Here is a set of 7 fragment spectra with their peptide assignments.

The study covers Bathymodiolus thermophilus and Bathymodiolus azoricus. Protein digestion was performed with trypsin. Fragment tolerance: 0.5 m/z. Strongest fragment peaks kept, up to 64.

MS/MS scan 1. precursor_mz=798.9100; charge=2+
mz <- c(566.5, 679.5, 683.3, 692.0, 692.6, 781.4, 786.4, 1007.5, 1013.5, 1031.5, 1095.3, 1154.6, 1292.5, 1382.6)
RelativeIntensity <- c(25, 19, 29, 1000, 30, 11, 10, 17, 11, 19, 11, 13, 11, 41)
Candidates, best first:
1. TLPMFNDVLNFASK (highly likely)
Fragment matches:
  692.0 y12 2+
  1382.6 y12
  566.5 y5
  1031.5 b9
  1292.5 b11
  1013.5 b9-H2O

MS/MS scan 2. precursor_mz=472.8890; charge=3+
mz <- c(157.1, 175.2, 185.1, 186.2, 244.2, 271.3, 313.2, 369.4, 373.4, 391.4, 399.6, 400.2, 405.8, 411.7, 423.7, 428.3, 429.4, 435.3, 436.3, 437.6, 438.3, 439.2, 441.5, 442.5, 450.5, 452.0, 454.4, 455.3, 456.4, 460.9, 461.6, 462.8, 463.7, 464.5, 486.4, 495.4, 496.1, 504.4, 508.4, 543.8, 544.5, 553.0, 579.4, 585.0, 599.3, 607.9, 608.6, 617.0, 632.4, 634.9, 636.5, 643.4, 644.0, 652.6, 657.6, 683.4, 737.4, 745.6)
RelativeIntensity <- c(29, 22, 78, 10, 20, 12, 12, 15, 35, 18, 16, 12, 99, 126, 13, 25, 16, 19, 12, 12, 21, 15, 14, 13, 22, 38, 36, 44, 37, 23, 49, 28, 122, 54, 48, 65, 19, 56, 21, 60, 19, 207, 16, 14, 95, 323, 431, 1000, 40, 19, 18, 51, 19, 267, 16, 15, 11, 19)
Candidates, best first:
1. LAQDDHTGASM[Oxidation]VR (almost certain)
Fragment matches:
  617.0 y11 2+
  607.9 y11-H2O 2+
  652.6 y12 2+
  553.0 y10 2+
  411.7 y11 3+
  185.1 b2
  495.4 y9 2+
  455.3 b9 2+
  428.3 b4
  175.2 y1
  508.4 y4

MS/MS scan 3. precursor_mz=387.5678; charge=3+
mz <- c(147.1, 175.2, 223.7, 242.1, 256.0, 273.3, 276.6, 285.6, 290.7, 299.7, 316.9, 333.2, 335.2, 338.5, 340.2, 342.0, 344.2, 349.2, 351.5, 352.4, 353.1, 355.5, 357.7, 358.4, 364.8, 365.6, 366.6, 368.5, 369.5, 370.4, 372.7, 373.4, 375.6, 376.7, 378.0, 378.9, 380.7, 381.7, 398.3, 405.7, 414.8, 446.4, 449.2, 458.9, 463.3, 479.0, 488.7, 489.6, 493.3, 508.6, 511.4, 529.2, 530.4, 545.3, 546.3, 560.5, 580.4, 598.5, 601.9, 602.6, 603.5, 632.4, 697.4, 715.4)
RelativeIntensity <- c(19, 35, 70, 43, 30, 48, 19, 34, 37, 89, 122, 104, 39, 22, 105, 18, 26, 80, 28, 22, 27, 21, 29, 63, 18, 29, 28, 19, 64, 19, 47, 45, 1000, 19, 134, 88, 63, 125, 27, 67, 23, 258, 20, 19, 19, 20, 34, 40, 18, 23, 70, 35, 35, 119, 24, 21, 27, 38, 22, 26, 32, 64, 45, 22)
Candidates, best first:
1. EKGTLSVISVK (almost certain)
Fragment matches:
  446.4 y4
  381.7 parent-H2O 3+
  316.9 y6 2+
  545.3 y5
  333.2 y3
  299.7 b6-H2O 2+
  349.2 b7-H2O 2+
  632.4 y6
  273.3 y5 2+
  373.4 y7 2+
  529.2 b5
  546.3 y5 isotope
  715.4 b7

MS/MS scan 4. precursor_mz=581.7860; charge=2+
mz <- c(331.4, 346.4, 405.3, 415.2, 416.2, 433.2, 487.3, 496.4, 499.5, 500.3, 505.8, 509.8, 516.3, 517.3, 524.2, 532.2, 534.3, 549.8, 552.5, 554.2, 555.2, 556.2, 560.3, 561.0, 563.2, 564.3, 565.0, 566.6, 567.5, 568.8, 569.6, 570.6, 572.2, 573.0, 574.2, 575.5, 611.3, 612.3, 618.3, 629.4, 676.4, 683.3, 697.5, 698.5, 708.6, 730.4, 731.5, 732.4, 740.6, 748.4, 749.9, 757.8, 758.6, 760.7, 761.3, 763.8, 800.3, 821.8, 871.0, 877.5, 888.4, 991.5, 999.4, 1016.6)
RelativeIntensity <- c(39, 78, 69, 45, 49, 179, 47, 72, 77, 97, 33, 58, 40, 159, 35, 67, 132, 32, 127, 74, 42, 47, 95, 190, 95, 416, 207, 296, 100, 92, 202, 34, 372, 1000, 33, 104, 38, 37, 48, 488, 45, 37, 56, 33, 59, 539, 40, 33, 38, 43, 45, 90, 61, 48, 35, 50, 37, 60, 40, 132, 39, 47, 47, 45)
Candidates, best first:
1. GNNFTPWAQK (almost certain)
Fragment matches:
  573.0 parent-H2O 2+
  730.4 y6
  629.4 y5
  433.2 b4
  517.3 b5-NH3
  877.5 y7
  534.3 b5
  346.4 y3
  405.3 a4
  532.2 y4
  416.2 b4-NH3
  991.5 y8
  999.4 b9-NH3
  415.2 b4-H2O
  1016.6 b9
  731.5 y6 isotope
  516.3 b5-H2O
  888.4 b8
  611.3 y5-H2O
  800.3 b7-NH3

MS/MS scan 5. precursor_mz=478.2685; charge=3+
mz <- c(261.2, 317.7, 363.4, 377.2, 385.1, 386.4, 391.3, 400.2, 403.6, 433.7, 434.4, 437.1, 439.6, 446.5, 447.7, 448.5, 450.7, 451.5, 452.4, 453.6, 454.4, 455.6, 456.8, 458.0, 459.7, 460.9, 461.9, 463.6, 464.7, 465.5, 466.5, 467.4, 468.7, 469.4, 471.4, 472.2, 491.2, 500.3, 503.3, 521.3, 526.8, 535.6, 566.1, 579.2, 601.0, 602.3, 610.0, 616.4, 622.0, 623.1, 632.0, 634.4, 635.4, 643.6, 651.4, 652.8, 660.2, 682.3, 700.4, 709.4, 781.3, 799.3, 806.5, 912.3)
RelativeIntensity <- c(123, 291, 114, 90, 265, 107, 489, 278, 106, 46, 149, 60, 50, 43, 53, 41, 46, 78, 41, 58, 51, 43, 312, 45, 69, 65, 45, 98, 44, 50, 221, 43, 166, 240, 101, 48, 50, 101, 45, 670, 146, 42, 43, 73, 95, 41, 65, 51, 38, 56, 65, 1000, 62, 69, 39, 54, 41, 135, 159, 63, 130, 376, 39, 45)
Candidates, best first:
1. ITGLLDSVISASEK (almost certain)
Fragment matches:
  634.4 y6
  521.3 y5
  391.3 b8-H2O 2+
  799.3 b8
  456.8 b9 2+
  317.7 y6 2+
  400.2 b8 2+
  385.1 b4
  468.7 y9 2+
  700.4 b7
  434.4 y4
  526.8 b11-H2O 2+
  261.2 y5 2+
  363.4 y3
  500.3 b10 2+
  601.0 y12-H2O 2+
  610.0 y12 2+
  635.4 y6 isotope
  616.4 y6-H2O

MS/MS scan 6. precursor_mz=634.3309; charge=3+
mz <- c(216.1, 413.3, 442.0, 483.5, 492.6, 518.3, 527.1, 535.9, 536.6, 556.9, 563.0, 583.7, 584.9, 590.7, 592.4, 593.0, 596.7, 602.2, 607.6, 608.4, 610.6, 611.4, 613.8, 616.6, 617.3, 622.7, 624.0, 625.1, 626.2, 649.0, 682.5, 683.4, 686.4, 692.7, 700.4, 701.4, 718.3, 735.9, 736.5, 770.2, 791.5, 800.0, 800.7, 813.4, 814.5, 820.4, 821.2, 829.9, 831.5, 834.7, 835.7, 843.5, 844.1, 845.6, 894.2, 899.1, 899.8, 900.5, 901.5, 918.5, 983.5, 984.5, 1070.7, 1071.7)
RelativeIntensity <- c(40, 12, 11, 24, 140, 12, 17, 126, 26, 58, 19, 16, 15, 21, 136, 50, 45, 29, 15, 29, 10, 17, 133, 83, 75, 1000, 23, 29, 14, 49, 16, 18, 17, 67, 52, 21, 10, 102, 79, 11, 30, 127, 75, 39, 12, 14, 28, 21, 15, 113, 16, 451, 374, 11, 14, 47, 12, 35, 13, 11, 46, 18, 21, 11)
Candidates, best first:
1. NTSQSSIISPSLHFGTPK (almost certain)
Fragment matches:
  843.5 y16 2+
  492.6 y9 2+
  592.4 y11 2+
  800.0 y15 2+
  535.9 y10 2+
  834.7 y16-H2O 2+
  735.9 y14 2+
  692.7 y13 2+
  700.4 b7-H2O
  649.0 y12 2+
  983.5 y9
  216.1 b2
  813.4 b8-H2O
  900.5 b9-H2O
  608.4 b12 2+
  1070.7 y10
  984.5 y9 isotope
  901.5 b9-H2O isotope
  814.5 b8-H2O isotope
  1071.7 y10 isotope

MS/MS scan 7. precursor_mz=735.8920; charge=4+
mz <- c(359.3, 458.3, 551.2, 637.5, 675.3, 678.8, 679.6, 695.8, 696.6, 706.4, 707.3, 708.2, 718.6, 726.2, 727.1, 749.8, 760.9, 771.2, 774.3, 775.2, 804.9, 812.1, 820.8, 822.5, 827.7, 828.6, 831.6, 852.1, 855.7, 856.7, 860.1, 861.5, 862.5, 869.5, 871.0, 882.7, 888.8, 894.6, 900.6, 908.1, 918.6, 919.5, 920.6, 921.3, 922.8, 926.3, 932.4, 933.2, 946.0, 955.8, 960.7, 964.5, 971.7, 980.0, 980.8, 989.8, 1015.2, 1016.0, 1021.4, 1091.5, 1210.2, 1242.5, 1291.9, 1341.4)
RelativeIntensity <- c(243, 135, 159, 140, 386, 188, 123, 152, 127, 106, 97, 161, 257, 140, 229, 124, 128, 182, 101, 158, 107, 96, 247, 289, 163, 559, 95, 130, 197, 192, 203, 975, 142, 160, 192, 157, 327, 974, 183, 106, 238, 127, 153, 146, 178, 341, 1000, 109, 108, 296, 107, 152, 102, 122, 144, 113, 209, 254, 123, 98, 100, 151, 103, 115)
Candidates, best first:
1. HIFSLPKPNDGAIYSAESLDQQAVVLK (highly likely)
Fragment matches:
  932.4 b26 3+
  861.5 b24 3+
  894.6 b25 3+
  828.6 b23 3+
  820.8 b15 2+
  359.3 y3
  900.6 y8
  920.6 b8
  964.5 b18 2+
  695.8 b13 2+
  1242.5 b23 2+
  458.3 y4
  1341.4 b25 2+
  1291.9 b24 2+
  812.1 b15-H2O 2+